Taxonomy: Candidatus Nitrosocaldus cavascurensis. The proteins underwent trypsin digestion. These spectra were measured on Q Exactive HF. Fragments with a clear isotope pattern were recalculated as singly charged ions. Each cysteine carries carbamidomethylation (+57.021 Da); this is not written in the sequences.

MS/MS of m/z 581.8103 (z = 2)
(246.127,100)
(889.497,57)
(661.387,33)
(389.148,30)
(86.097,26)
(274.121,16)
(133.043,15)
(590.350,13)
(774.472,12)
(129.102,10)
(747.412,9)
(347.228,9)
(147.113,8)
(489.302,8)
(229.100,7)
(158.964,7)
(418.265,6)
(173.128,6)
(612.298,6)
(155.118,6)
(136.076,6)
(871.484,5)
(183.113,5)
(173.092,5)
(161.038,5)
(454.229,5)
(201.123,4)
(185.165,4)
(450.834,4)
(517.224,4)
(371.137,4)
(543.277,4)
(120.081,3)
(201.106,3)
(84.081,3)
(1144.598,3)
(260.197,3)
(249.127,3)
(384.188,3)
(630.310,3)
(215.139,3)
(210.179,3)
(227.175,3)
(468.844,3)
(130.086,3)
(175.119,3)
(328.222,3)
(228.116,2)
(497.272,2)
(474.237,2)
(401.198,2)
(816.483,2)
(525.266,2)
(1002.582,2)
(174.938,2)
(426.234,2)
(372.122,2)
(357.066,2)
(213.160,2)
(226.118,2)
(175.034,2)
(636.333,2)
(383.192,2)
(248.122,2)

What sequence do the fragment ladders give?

The neutral mass calculated from the precursor m/z 581.8103 and charge 2+ is 1161.606 Da.

y series, read from the C-terminus, starting from water plus a proton (19.018):
y1 147.113: +128.095 = K
y2 260.197: +113.084 = L/I
y3 347.228: +87.031 = S
y4 418.265: +71.037 = A
y5 489.302: +71.037 = A
y6 590.350: +101.048 = T
y7 661.387: +71.037 = A
y8 774.472: +113.085 = L/I
y9 889.497: +115.025 = D
y10 1002.582: +113.085 = L/I
From the final y ion to the whole peptide (MH+): 160.03 = C(+57.02)

Starting from a proton (1.007), the b series reads from the N-terminus:
b2 274.121: +273.114 = perhaps C(+57.02) + L/I, or S + W (order unknown)
b3 389.148: +115.027 = D

Sequence matched: CIDIATAASIK (theoretical mass 1161.606 Da). Note that the steps do not separate L from I.

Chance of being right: 99%
Peak identities:
147.113,y1
260.197,y2
347.228,y3
418.265,y4
489.302,y5
590.350,y6
661.387,y7
774.472,y8
889.497,y9
1002.582,y10
274.121,b2
389.148,b3
129.102,y1-H2O
130.086,y1-NH3
871.484,y9-H2O
371.137,b3-H2O
133.043,a1
246.127,a2
173.092,int. AT
173.128,int. SI-CO
183.113,int. SI-H2O
201.123,int. SI
401.198,int. DIAT
84.081,imm K-NH3
86.097,imm L/I